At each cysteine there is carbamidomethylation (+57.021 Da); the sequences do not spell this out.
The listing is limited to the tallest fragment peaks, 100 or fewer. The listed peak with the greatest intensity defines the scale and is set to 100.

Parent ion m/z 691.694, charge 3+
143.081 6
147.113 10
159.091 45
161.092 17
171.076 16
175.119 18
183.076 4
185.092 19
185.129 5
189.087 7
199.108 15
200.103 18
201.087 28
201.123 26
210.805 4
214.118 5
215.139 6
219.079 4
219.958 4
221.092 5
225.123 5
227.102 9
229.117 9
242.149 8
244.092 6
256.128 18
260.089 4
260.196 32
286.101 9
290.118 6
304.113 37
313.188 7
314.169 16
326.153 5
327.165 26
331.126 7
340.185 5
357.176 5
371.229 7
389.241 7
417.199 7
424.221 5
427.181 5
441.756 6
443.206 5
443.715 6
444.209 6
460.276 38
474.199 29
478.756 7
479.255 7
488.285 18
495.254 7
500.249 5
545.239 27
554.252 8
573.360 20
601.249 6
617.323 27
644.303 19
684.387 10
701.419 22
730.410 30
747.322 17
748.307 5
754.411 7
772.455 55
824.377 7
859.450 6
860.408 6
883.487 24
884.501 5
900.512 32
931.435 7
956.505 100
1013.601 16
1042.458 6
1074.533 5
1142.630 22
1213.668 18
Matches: {"STDLSDQIAELQAQIAELK": "firm, 99%"}
PTMs: none
Chemical formula: C88H149N23O34
Explained intensity: 43%
Cleavages seen: 15 of 18
Taxon: Mus musculus
Observed mass: 2072.060 Da
Peptide ends: one end was not made by the enzyme
Peak labels:
y1+ 147.11
y2+ 260.20
y3+ 389.24
y4+ 460.28
y5+ 573.36
y6+ 701.42
y7+ 772.46
y8+ 900.51
y9+ 1013.60
y10+ 1142.63
y11+ 1213.67
b2+ 189.09
b3+ 304.11
b4+ 417.20
b7+ 747.32
b8+ 860.41
b9+ 931.44
y3-H2O+ 371.23
y6-NH3+ 684.39
y8-NH3+ 883.49
y8-H2O++ 441.76
b2-H2O+ 171.08
b3-H2O+ 286.10
b6-H2O+ 601.25
b10-H2O+ 1042.46
a2+ 161.09
int. QIA 313.19
int. IAE 314.17
int. SDQ 331.13
int. DQI 357.18
int. LSDQ 444.21

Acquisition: The sample under study is from Mus musculus. The study asks how Anks3 mediates cilia-dependent polycystin signaling in the kidney. Anks3 was immunoprecipitated from primary kidney cell cultures of an inducible Pkd1 conditional mouse line, with (Pkd1 knockout) or without (wild type) in vitro doxycycline induction, three mice each. The Anks3 interactors and phosphorylation changes were compared by label-free proteomics. The sample: strain: Pkd1 flox/flox; Pax8rtTA; TetOCre; material: primary kidney cell culture; extract: anti-Anks3 immunoprecipitate, 75 kDa gel band. Digestion protease: trypsin. These spectra were measured on Q Exactive Plus.